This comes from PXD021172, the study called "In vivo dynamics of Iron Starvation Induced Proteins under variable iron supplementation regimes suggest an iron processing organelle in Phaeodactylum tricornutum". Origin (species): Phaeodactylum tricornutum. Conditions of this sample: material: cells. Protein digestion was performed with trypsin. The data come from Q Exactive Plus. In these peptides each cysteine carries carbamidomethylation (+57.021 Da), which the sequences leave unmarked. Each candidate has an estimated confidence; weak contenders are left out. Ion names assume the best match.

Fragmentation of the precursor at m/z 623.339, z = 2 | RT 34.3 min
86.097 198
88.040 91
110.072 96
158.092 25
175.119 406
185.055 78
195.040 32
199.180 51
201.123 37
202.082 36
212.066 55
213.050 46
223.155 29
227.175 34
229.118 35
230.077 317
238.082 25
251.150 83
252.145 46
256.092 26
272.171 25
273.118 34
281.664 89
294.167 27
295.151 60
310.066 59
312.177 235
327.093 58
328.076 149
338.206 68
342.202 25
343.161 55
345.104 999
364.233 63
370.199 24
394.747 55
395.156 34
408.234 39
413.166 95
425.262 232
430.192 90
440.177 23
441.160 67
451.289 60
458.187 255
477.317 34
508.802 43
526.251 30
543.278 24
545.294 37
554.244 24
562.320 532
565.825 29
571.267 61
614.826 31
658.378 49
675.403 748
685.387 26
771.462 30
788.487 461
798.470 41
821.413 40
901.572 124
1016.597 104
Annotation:
86.097,Imm-L/I
88.040,a1
110.072,Imm-H
158.092,y1-NH3
175.119,y1
199.180,LI-CO internal
201.123,DL-CO internal
202.082,a2
212.066,b2-H2O
213.050,b2-NH3
223.155,LH-CO internal
227.175,LI internal
229.118,DL internal
230.077,b2
251.150,LH internal
294.167,y2-H2O
295.151,y2-NH3
312.177,y2
327.093,b3-H2O
328.076,b3-NH3
338.206,y5++
342.202,DLI internal
343.161,NDL internal
345.104,b3
364.233,ILH internal
394.747,y6++
408.234,y3-NH3
425.262,y3
430.192,a4
440.177,b4-H2O
441.160,b4-NH3
451.289,y7++
458.187,b4
477.317,LILH internal
508.802,y8++
543.278,a5
545.294,y4-NH3
554.244,b5-NH3
562.320,y4
565.825,y9++
571.267,b5
614.826,precursor-NH3++
658.378,y5-NH3
675.403,y5
771.462,y6-NH3
788.487,y6
821.413,b7
901.572,y7
1016.597,y8
Suggested sequence: DNDLILHLHR, 0.99
PTMs: none
Monoisotopic mass: 1244.6626 Da
Protein: Ribulose bisphosphate carboxylase large chain (rbcL, Q9TK52)
Residues: 289-298
Species: Phaeodactylum tricornutum